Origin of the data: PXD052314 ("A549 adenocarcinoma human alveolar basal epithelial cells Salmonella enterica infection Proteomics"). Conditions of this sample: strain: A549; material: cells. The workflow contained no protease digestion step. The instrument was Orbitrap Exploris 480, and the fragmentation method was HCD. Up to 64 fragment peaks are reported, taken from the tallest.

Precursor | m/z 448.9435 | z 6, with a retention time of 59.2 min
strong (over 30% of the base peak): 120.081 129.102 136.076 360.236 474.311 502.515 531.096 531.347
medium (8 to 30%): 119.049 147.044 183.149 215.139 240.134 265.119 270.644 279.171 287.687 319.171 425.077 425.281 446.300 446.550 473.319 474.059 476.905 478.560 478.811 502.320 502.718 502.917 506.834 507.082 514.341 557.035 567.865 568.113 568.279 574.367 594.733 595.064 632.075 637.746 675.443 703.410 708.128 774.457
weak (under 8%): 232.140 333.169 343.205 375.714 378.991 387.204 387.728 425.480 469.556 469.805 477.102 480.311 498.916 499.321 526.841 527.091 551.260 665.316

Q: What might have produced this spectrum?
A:
* YEKFPLELKKRLKKLAETLGRK (prob. 99%)

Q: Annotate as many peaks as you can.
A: 360.236 y_3, 473.319 y_4, 574.367 y_5, 287.687 y_5^2, 703.410 y_6, 774.457 y_7, 387.728 y_7^2, 514.341 y_13^3, 557.035 y_14^3, 594.733 y_15^3, 637.746 y_16^3, 675.443 y_17^3, 568.279 b_4, 333.169 b_5^2, 129.102 y_1-H2O, 343.205 y_3-NH3, 279.171 y_5-NH3^2, 265.119 a_2, 499.321 ELKK internal, 120.081 F immonium, 136.076 Y immonium, 595.064 y_15^3 M+1

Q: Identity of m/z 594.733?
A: The peak at m/z 594.733 belongs to y_15^3, i.e. the last 15 residues (LKKRLKKLAETLGRK), charge 3+.

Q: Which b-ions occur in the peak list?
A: b4 and b5.

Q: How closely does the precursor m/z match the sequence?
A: Theoretical m/z 448.9442; mass error -1.5 ppm.